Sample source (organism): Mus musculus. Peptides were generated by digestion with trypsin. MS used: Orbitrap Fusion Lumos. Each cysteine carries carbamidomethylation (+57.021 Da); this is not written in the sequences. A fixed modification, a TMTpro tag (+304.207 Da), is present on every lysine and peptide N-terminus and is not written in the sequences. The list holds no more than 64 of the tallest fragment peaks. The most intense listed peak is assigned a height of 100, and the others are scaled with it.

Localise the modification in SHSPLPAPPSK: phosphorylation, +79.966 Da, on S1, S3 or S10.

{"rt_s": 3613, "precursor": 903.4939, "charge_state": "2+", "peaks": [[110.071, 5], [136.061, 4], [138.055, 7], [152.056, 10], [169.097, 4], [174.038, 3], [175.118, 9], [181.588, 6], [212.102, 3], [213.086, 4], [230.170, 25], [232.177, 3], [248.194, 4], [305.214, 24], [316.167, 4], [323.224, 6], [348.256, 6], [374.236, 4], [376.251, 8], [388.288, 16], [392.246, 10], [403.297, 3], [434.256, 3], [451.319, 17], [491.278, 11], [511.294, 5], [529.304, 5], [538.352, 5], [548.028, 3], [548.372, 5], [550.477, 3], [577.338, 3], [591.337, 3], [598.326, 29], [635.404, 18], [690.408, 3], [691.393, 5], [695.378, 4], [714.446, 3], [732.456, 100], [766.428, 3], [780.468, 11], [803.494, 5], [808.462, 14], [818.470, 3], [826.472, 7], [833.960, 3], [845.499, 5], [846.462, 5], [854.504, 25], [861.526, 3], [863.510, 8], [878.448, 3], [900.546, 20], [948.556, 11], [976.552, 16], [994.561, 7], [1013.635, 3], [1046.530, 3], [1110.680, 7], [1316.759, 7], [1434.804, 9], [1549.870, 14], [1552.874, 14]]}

So it is S3: SHS[Phospho]PLPAPPSK. S3 accounts for b1 at 392.246 and b2 at 529.304, which S1 cannot do. The signal assigned to y3 at 635.404, y4 at 732.456 and y6 at 900.546 is compatible with S3 and not with S10.

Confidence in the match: confident, 99%
Peaks accounted for: {"y1": 451.319, "y2": 538.352, "y3": 635.404, "y4": 732.456, "y5": 803.494, "y6": 900.546, "y7": 1013.635, "y8": 1110.680, "b1": 392.246, "b2": 529.304, "y4-H2O": 714.446, "y10-H3PO4": 1316.759, "b2-H2O": 511.294, "b3-H3PO4": 598.326, "b4-H3PO4": 695.378, "b5-H3PO4": 808.462, "b7-H3PO4": 976.552, "precursor-H3PO4^2": 854.504, "PA internal": 169.097, "imm. H": 110.071, "intact tag": 305.214}